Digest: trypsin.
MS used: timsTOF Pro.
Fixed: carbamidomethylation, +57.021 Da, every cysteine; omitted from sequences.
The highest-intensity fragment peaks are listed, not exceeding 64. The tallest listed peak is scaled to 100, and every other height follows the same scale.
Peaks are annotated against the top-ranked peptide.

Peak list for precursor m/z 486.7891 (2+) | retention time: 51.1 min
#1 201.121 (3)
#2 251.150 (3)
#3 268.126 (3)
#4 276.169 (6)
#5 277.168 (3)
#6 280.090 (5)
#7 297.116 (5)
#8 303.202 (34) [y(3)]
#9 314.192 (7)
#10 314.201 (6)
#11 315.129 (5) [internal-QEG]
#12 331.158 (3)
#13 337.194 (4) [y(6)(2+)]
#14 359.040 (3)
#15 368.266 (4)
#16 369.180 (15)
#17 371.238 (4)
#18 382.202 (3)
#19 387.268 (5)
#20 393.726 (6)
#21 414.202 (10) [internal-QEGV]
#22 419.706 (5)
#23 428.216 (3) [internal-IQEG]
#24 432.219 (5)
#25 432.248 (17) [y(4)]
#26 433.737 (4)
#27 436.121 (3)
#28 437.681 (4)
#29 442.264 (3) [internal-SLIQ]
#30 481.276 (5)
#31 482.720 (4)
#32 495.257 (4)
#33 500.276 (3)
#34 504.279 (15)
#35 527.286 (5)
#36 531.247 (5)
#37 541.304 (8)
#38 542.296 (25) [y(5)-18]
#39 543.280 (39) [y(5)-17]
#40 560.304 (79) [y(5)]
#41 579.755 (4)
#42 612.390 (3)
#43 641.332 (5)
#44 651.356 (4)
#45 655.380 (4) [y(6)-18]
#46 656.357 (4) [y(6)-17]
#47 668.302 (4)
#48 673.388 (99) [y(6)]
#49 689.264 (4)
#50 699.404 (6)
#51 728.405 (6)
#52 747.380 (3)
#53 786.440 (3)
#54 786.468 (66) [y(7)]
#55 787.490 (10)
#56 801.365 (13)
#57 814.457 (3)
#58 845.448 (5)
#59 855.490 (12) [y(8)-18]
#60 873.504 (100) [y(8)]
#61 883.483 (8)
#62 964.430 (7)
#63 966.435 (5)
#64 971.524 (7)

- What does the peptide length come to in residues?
  A total of 9 residues.

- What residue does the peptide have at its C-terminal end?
  Lysine (K).

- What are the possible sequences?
  VSLIQEGVK (firm)

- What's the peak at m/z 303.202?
  That's y(3) at m/z 303.202, in other words the last 3 residues (GVK), charge 1+.